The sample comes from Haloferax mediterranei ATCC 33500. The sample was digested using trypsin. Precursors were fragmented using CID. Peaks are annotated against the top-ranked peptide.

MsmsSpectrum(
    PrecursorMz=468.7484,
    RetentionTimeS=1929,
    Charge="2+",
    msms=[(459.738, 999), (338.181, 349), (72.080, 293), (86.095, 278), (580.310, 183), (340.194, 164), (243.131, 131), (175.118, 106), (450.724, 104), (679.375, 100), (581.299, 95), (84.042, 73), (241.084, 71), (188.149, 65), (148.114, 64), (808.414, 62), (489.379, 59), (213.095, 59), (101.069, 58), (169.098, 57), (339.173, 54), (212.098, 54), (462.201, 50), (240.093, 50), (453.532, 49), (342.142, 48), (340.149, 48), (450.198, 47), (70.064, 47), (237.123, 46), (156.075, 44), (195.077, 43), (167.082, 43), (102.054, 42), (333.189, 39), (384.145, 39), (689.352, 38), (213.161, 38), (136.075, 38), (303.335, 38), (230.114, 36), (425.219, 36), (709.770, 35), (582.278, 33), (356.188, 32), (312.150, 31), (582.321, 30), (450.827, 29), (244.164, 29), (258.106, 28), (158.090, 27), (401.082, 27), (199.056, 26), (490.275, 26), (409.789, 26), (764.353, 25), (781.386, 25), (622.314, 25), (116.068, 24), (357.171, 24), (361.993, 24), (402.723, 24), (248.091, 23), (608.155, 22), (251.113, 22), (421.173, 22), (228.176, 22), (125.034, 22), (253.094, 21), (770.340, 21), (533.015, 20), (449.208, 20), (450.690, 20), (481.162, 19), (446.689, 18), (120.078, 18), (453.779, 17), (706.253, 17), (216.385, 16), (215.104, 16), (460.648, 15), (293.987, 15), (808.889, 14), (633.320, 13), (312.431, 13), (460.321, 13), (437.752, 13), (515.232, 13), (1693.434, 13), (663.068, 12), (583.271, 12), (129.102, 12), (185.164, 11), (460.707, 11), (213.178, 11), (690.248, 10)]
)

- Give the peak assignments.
  175.12 -> y1, 338.18 -> y2, 580.31 -> y4, 679.38 -> y5, 340.19 -> y5++, 808.41 -> y6, 258.11 -> b2, 357.17 -> b3, 158.09 -> y1-NH3, 449.21 -> y3-H2O, 450.20 -> y3-NH3, 241.08 -> b2-NH3, 339.17 -> b3-H2O, 340.15 -> b3-NH3, 581.30 -> b5-H2O, 582.28 -> b5-NH3, 101.07 -> a1, 230.11 -> a2, 459.74 -> p-H2O++, 185.16 -> int. VL-CO, 213.16 -> int. VL, 243.13 -> int. LE, 72.08 -> Imm-V, 86.10 -> Imm-L/I, 102.05 -> Imm-E, 136.08 -> Imm-Y

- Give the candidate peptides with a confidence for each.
    QEVLEYR 0.90

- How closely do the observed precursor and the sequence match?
  Error +11.7 ppm vs. calculated m/z 468.7429.

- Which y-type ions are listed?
  y1, y2, y4, y5 and y6.